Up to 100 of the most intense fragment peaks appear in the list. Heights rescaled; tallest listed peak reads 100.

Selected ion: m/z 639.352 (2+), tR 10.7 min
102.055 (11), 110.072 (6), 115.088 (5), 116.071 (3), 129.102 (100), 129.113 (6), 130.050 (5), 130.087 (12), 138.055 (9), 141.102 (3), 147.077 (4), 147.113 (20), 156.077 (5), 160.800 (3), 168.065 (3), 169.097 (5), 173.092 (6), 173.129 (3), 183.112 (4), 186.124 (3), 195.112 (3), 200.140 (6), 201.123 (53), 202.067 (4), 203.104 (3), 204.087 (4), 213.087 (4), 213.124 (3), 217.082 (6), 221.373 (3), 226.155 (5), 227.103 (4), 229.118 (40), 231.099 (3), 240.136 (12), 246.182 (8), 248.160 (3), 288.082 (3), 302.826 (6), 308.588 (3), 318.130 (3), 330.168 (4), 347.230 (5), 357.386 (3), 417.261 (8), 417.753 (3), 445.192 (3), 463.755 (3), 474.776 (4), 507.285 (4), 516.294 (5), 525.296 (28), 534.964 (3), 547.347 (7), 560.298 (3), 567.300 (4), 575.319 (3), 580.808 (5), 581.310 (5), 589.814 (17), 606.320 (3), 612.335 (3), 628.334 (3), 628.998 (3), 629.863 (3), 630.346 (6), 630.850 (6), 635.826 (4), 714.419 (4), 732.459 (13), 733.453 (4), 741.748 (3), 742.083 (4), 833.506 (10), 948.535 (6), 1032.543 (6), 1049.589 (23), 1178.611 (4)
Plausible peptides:
1. VETDTGKTVTVK: 99%
Calculated mass: 1276.6874 Da | Matched intensity: 70% | Backbone bonds with an ion: 9 of 11 | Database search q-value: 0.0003
Ion assignments:
147.113  y_1 +K
246.182  y_2 +V
347.230  y_3 +T
547.347  y_5 +TV
732.459  y_7 +GK
833.506  y_8 +T
417.261  y_8++
948.535  y_9 +D
474.776  y_9++
1049.589  y_10 +T
525.296  y_10++
1178.611  y_11 +E
589.814  y_11++
229.118  b_2 +VE
330.168  b_3 +T
445.192  b_4 +D
129.102  y_1-H2O
130.087  y_1-NH3
1032.543  y_10-NH3
516.294  y_10-H2O++
580.808  y_11-H2O++
581.310  y_11-NH3++
201.123  a_2
630.346  p-H2O++
630.850  p-NH3++
186.124  internal-GK
203.104  internal-ET-CO
213.087  internal-ET-H2O
217.082  internal-TD
231.099  internal-ET
318.130  internal-TDT
102.055  Imm-E

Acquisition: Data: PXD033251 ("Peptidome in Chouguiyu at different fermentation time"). The origin of the sample is Siniperca chuatsi. Take into account that no protease digestion was applied to these peptides. Precursors were fragmented using HCD; instrument: Q Exactive HF.